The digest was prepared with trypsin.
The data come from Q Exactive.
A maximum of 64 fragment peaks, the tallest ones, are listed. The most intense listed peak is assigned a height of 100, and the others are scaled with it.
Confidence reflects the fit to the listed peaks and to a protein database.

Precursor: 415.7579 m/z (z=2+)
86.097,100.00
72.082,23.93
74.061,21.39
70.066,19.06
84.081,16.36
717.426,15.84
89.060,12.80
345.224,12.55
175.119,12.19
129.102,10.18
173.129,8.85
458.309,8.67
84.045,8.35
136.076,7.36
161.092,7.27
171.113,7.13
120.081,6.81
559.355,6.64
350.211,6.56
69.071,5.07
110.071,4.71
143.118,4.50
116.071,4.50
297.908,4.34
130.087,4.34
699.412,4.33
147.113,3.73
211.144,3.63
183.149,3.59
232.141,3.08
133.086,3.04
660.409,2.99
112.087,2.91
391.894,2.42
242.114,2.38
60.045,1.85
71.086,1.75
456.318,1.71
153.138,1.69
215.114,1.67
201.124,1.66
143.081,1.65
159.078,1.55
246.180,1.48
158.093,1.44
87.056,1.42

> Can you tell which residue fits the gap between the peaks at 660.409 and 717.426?
The spacing of 57.017 matches glycine (G), whose residue mass is 57.021.

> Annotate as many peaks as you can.
imm. T = 74.061; imm. L/I = 86.097; imm. R-NH3 = 112.087; a2 = 143.118; y1-NH3 = 158.093; int. GT = 159.078; b2 = 171.113; y1 = 175.119; y2-NH3 = 215.114; y2 = 232.141; y3 = 345.224; y7-H2O^2 = 350.211; y4 = 458.309; y5 = 559.355; y6 = 660.409; y7-H2O = 699.412; y7 = 717.426

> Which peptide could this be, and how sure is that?
1. IGTTLIGR (confidence 99%)

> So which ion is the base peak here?
m/z 86.097 = imm. L/I; the immonium ion of leucine or isoleucine.

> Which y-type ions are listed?
y1, y2, y3, y4, y5, y6 and y7.

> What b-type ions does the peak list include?
b2.

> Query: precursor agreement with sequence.
We calculate m/z 415.7584, so the error is -1.1 ppm.